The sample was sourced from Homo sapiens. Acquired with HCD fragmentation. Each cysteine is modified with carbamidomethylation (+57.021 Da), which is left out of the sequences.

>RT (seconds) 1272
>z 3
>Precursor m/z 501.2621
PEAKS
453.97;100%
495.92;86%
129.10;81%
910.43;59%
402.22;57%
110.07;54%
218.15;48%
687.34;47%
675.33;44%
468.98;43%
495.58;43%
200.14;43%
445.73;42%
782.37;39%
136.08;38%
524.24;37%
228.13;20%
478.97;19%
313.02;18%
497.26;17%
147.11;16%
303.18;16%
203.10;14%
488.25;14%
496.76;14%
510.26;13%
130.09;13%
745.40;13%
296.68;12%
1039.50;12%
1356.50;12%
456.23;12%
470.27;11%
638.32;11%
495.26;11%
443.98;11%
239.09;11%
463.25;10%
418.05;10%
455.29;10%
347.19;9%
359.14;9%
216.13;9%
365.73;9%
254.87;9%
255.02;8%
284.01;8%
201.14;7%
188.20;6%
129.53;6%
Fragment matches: 129.10 is y1-H2O | 910.43 is y9 | 110.07 is H immonium | 218.15 is y2 | 687.34 is y13 2+ | 495.58 is precursor-NH3 3+ | 200.14 is y2-H2O | 782.37 is y7 | 136.08 is Y immonium | 524.24 is y10 2+ | 497.26 is b10 2+ iso1 | 147.11 is y1 | 488.25 is b10-NH3 2+ | 496.76 is b10 2+ | 510.26 is y4 | 130.09 is y1-NH3 | 296.68 is b5 2+ | 495.26 is precursor-H2O 3+ | 455.29 is b4 | 347.19 is y3
Top hit: KNIVHGASNAYEAK
Probability: 0.99
Modifications: none
Explained intensity: 49%
Source protein: Thioredoxin domain-containing protein 3 (NME8, Q8N427)
Location: 562-575
Organism: Homo sapiens